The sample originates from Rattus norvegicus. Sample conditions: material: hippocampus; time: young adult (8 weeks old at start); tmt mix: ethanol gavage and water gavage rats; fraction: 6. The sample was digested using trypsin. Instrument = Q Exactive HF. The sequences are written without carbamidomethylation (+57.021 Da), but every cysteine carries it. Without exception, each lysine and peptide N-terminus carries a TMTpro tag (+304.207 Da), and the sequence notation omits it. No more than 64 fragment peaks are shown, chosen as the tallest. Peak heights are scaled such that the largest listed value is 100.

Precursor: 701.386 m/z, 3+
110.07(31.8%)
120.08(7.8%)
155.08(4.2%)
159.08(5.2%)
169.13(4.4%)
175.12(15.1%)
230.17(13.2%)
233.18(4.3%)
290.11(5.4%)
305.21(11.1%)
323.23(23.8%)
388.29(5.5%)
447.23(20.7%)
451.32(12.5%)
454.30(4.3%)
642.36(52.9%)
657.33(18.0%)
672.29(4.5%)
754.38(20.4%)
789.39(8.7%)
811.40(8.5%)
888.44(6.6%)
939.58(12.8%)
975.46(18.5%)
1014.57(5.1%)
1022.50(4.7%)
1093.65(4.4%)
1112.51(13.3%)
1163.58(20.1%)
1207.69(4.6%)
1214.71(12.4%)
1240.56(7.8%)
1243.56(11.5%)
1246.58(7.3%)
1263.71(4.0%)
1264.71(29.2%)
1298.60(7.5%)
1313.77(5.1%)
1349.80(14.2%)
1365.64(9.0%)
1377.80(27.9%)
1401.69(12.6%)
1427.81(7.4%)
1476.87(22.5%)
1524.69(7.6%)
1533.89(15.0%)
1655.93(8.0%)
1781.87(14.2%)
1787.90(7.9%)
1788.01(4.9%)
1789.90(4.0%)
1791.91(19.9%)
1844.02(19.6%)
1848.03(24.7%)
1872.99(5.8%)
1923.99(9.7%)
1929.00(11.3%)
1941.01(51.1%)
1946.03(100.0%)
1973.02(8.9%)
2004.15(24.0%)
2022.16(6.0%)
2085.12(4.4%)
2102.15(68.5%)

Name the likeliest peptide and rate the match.
- KSDFQVNLN(deam)NASR: 90%
- KSDFQVN(deam)LNNASR: 5%

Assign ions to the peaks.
{"F immonium": 120.08, "y1": 175.12, "cleaved tag": 305.21, "y4": 447.23, "y6-H2O": 657.33, "y7": 789.39, "b3": 939.58, "y10": 1163.58, "b5": 1214.71, "b6": 1313.77, "y12": 1365.64, "b7": 1427.81, "b9": 1655.93, "parent": 2102.15}

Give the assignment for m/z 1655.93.
m/z: 1655.93 | Ion: b9 | Description: the first 9 residues (KSDFQVNLN), charge 1+